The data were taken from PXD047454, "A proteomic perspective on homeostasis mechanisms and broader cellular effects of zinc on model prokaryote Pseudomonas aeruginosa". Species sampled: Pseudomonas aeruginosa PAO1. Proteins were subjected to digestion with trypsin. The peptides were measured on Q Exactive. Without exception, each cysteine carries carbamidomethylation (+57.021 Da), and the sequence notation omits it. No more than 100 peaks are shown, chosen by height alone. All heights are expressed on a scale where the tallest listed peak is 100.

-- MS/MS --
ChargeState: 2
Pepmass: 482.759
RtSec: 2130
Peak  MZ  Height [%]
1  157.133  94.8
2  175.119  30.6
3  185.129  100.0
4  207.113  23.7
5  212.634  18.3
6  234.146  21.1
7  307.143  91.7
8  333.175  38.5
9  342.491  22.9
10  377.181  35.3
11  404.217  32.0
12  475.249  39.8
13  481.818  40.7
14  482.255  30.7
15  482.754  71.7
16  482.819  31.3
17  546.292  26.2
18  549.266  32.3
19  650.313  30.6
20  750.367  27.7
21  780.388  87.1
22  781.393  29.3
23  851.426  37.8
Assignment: IAAYAAAGEK, 99%
Mods: none
Intensity explained: 52%
Cleavages seen: 6 of 9
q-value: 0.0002
Protein match: C4-dicarboxylate transport protein 2 (dctA2, Q9I4F5)
Location: 118-127
Neutral mass: 963.503 Da
Residues whose order the peaks leave open: A3-Y4, G8-K10
Marked peaks:
a2: 157.133
b2: 185.129
y3: 333.175
AAYA internal: 377.181
y4: 404.217
y5: 475.249
y6: 546.292
y8: 780.388
y8 M+1: 781.393
y9: 851.426